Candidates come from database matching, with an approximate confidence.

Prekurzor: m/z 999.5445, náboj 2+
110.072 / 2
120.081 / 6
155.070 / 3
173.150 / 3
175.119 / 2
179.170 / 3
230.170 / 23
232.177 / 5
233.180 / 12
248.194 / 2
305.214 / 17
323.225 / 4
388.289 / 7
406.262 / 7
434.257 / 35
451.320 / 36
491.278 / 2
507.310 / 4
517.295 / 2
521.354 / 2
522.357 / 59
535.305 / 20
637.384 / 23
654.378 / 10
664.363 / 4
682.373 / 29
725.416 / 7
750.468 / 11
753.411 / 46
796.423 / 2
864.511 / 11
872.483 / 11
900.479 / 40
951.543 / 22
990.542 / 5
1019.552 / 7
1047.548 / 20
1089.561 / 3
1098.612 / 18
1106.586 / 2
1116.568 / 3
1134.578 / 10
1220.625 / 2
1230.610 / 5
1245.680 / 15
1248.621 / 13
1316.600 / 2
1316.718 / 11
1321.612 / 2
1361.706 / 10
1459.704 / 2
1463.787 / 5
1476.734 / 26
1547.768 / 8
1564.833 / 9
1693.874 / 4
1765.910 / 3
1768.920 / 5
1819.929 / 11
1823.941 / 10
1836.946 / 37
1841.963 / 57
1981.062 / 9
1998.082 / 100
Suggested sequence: [TMTpro]-ETFAFFSNLDAK[TMTpro], almost certain
Mods: a TMTpro tag on the N-terminus and a TMTpro tag on K12 | Theoretical neutral mass: 1997.0755 Da | Bonds covered: 11 of 11 | Protein: BRISC and BRCA1-A complex member 1 (BABAM1, A0A9F2RAW0) | Species: Python bivittatus | Order not shown by the fragments: none
Marked peaks:
120.081,F immonium
305.214,intact tag
406.262,a1
434.257,b1
451.320,y1
507.310,a2
517.295,b2-H2O
522.357,y2
535.305,b2
637.384,y3
654.378,a3
664.363,b3-H2O
682.373,b3
725.416,a4
750.468,y4
753.411,b4
864.511,y5
872.483,a5
900.479,b5
951.543,y6
990.542,parent-H2O 2+
1019.552,a6
1047.548,b6
1098.612,y7
1106.586,a7
1116.568,b7-H2O
1134.578,b7
1220.625,a8
1230.610,b8-H2O
1245.680,y8
1248.621,b8
1316.718,y9
1361.706,b9
1459.704,b10-NH3
1463.787,y10
1476.734,b10
1547.768,b11
1564.833,y11
1998.082,parent

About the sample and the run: The analysed material came from Python bivittatus. Conditions of this sample: material: heart ventricle tissue; mixed: pooled feeding timepoints (TMT multiplex). Digestion of the proteins employed trypsin. The data come from Q Exactive HF-X. Fragments with a clear isotope pattern were recalculated as singly charged ions.